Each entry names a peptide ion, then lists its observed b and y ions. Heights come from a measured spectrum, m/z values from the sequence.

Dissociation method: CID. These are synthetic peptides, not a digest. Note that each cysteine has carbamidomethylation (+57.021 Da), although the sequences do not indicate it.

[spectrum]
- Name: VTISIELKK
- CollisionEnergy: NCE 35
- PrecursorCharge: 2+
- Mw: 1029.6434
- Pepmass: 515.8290
147.113, 1.3% [y1]; 201.123, 22.7% [b2]; 259.171, 0.1% [y4++]; 275.208, 4.8% [y2]; 314.207, 1.0% [b3]
315.713, 0.6% [y5++]; 359.229, 2.2% [y6++]; 388.292, 15.3% [y3]; 401.239, 4.6% [b4]; 415.771, 85.4% [y7++]
466.295, 71.1% [y8++]; 630.419, 25.5% [y5]; 643.366, 3.4% [b6]; 717.451, 100.0% [y6]; 756.450, 3.1% [b7]
830.535, 97.6% [y7]; 884.545, 3.1% [b8]; 931.582, 14.6% [y8]

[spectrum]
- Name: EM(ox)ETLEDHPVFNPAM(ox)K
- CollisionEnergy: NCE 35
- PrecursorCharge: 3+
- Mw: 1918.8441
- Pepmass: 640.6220
183.096, 0.2% [y3++]; 231.623, 2.3% [y4++]; 277.085, 3.6% [b2]; 288.644, 2.0% [y5++]; 294.148, 3.1% [y2]
362.178, 2.8% [y6++]; 365.185, 1.1% [y3]; 406.128, 0.6% [b3]; 460.239, 10.5% [y8++]; 462.238, 6.7% [y4]
501.198, 0.8% [b8++]; 507.176, 1.8% [b4]; 528.768, 11.0% [y9++]; 576.281, 6.8% [y5]; 586.282, 61.5% [y10++]
599.258, 2.7% [b10++]; 650.803, 89.6% [y11++]; 707.345, 100.0% [y12++]; 723.349, 7.6% [y6]; 729.814, 1.4% [b12++]
749.302, 7.2% [b6]; 757.869, 62.9% [y13++]; 813.859, 13.0% [b14++]; 822.390, 72.7% [y14++]; 822.418, 72.7% [y7]
864.329, 0.8% [b7]; 895.908, 1.3% [y15++]; 919.471, 11.0% [y8]; 1001.388, 0.1% [b8]; 1056.530, 0.7% [y9]
1344.578, 0.3% [b11]

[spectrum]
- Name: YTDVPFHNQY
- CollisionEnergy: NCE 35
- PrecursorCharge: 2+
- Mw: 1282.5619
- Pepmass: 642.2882
182.081, 0.5% [y1]; 265.118, 7.0% [b2]; 310.140, 0.7% [y2]; 380.145, 24.1% [b3]; 403.185, 1.8% [y6++]
424.183, 1.2% [y3]; 479.214, 28.7% [b4]; 487.722, 0.6% [b8++]; 510.233, 0.7% [y8++]; 551.751, 18.9% [b9++]
560.757, 2.5% [y9++]; 561.242, 4.0% [y4]; 576.266, 2.6% [b5]; 708.310, 2.3% [y5]; 723.335, 1.6% [b6]
805.363, 100.0% [y6]; 860.394, 2.3% [b7]; 904.431, 5.6% [y7]; 974.437, 2.4% [b8]; 1019.458, 15.7% [y8]
1102.495, 2.8% [b9]; 1120.506, 1.6% [y9]

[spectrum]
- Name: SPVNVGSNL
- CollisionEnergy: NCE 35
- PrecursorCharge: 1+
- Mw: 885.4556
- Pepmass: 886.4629
246.145, 0.1% [y2]; 284.160, 6.1% [b3]; 333.177, 1.9% [y3]; 390.198, 7.5% [y4]; 398.203, 32.7% [b4]
489.267, 19.5% [y5]; 497.272, 100.0% [b5]; 554.293, 22.5% [b6]; 603.310, 56.9% [y6]; 641.325, 17.0% [b7]
702.378, 15.8% [y7]; 755.368, 44.3% [b8]; 799.431, 5.9% [y8]

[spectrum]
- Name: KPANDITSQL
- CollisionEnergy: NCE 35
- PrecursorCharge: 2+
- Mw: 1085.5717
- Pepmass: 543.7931
226.155, 5.0% [b2]; 260.160, 25.3% [y2]; 297.192, 3.4% [b3]; 320.177, 0.7% [b6++]; 347.193, 19.5% [y3]
370.701, 9.5% [b7++]; 411.235, 5.4% [b4]; 414.217, 9.6% [b8++]; 448.240, 28.7% [y4]; 478.246, 100.0% [b9++]
526.262, 62.1% [b5]; 561.324, 3.7% [y5]; 639.346, 79.1% [b6]; 676.351, 3.0% [y6]; 740.394, 96.0% [b7]
790.394, 1.8% [y7]; 827.426, 68.8% [b8]; 861.431, 3.8% [y8]; 955.484, 27.8% [b9]; 958.484, 4.3% [y9]